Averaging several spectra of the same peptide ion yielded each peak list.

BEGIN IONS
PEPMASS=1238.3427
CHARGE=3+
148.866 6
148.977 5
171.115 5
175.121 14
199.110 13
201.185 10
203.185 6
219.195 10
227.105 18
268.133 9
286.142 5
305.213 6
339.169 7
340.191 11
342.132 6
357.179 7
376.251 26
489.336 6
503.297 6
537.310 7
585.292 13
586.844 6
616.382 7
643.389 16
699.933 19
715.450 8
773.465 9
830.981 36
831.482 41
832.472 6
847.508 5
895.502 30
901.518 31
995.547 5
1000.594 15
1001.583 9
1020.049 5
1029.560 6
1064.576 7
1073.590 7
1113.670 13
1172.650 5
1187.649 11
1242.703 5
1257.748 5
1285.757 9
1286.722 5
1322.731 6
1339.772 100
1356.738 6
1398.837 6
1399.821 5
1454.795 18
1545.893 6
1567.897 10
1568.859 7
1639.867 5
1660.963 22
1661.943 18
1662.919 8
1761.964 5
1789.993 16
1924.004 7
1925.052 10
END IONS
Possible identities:
#1 [+304.2054]-ALAMRPEVILFDEPTSALDPELVGEVLNTIR - 0.99
Elemental formula: C159[13C]7H274N41[15N]O51S
Explained intensity: 87%
Bonds covered: 22 of 30
Organism: Escherichia coli
Residues the ladder does not order: A3-R5, P6-E7, P14-A17, G24-E25, T29-I30
Peak labels: 171.115 [internal PT-CO]; 175.121 [y1]; 199.110 [internal PT]; 227.105 [internal PE]; 268.133 [internal PTS-H2O]; 286.142 [internal PTS]; 305.213 [whole tag]; 340.191 [internal PEL]; 342.132 [internal DEP]; 357.179 [internal PTSA]; 376.251 [b1]; 489.336 [b2]; 503.297 [y4]; 537.310 [b7^2]; 585.292 [internal PTSALD]; 586.844 [b8^2]; 616.382 [y5]; 643.389 [b9^2]; 699.933 [b10^2]; 715.450 [y6]; 773.465 [b11^2]; 830.981 [b12^2]; 831.482 [b12^2 isotope]; 847.508 [b5]; 895.502 [b13^2]; 901.518 [y8]; 1000.594 [y9]; 1001.583 [y9 isotope]; 1029.560 [b16-NH3^2]; 1064.576 [b17-H2O^2]; 1073.590 [b7]; 1113.670 [y10]; 1187.649 [b19^2]; 1242.703 [y11]; 1285.757 [b9]; 1322.731 [y12-NH3]; 1339.772 [y12]; 1398.837 [b10]; 1399.821 [b10 isotope]; 1454.795 [y13]; 1545.893 [b11]; 1567.897 [y14]; 1568.859 [y28-NH3^2]; 1660.963 [b12]; 1661.943 [b12 isotope]; 1662.919 [b28^2]; 1789.993 [b13]; 1924.004 [y18]

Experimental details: Source species: Escherichia coli. Fragmentation by HCD.